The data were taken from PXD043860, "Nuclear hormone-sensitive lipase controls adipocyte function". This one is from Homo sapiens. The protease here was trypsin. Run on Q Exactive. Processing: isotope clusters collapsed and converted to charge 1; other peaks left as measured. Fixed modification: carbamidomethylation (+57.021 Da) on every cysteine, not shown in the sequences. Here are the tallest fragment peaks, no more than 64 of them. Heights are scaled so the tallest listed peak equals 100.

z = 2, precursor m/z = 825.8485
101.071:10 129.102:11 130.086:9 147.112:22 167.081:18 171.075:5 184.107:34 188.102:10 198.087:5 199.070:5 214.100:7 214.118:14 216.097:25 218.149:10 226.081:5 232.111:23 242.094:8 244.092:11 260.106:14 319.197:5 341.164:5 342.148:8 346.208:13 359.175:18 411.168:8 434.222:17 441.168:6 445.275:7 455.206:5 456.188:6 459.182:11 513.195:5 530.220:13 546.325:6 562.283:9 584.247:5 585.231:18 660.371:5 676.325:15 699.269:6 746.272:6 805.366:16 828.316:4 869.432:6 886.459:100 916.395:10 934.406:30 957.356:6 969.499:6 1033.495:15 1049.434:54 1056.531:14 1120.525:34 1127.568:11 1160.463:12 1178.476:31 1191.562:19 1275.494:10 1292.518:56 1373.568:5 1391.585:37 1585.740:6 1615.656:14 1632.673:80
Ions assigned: y1 147.112; y2 218.149; y3 319.197; y4 434.222; y5 562.283; y6 676.325; y7 805.366; y8 934.406; y9 1049.434; y10 1178.476; y11 1292.518; y12 1391.585; b2 260.106; b3 359.175; y1-H2O 129.102; y1-NH3 130.086; y8-H2O 916.395; y10-H2O 1160.463; y11-NH3 1275.494; y12-H2O 1373.568; b2-H2O 242.094; b3-H2O 341.164; b3-NH3 342.148; b4-H2O 455.206; b4-NH3 456.188; b5-H2O 584.247; b5-NH3 585.231; b6-H2O 699.269; b7-H2O 828.316; b8-H2O 957.356; a1 101.071; a2 232.111; internal-VN 214.118; internal-NE-CO 216.097; internal-NE-H2O 226.081; internal-NE 244.092; internal-NQDT 459.182
Plausible peptides:
- QMVNEDEENQDTAK - 0.99
Precursor error: -0.9 ppm
From protein: Nexilin (NEXN, Q0ZGT2)
Neutral mass: 1649.682 Da
Residues whose order the peaks leave open: Q1-M2